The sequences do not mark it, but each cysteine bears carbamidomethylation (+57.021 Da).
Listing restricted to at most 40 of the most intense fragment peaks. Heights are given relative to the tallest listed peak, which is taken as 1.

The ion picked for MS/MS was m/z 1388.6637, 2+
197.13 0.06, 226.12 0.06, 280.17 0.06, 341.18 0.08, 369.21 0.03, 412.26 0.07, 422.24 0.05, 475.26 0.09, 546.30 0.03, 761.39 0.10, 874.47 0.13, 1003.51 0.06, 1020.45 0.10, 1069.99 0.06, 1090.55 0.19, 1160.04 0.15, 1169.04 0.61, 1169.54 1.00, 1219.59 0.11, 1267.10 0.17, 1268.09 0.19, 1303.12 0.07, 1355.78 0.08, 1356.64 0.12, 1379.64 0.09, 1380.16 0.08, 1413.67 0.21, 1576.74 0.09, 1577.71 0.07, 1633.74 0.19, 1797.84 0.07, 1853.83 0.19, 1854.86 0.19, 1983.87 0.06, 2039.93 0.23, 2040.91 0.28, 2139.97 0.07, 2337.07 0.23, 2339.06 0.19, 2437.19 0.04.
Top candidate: ATAPVPTVGEGYGYGHESELSQASAAAR, 99%
Intensity explained: 72% | Cleavages seen: 17 of 27 | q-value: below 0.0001 | Protein match: RNA-binding protein 4 (RBM4, Q9BWF3) | Stretches of unproven order: A1-A3, P6-T7, G9-E10, G11-Y12, S21-Q22, S24-R28
Peak assignments: {"y5": 475.26, "y6": 546.30, "y8": 761.39, "y9": 874.47, "y10": 1003.51, "y11": 1090.55, "y12": 1219.59, "y13": 1356.64, "y14": 1413.67, "y15": 1576.74, "y16": 1633.74, "y18": 1853.83, "y20(2+)": 1020.45, "y21(2+)": 1069.99, "y23": 2337.07, "y23(2+)": 1169.04, "y25(2+)": 1267.10, "b4": 341.18, "y23-H2O(2+)": 1160.04, "b3-H2O": 226.12, "b5-H2O": 422.24, "prec-H2O(2+)": 1379.64, "prec-NH3(2+)": 1380.16, "internal PV": 197.13, "internal TAPV": 369.21, "y23(2+) 13C": 1169.54}

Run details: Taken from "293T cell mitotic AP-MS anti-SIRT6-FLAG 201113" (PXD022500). Organism(s): Homo sapiens. Conditions of this sample: strain: HEK293T; material: cells; treatment: paclitaxel (mitotic arrest); time: mitosis; medium: DMEM with 10% fetal bovine serum; extract: anti-FLAG immunoprecipitation, in-gel digest. Proteins were subjected to digestion with trypsin. Acquisition details: instrument Q Exactive HF, fragmentation HCD.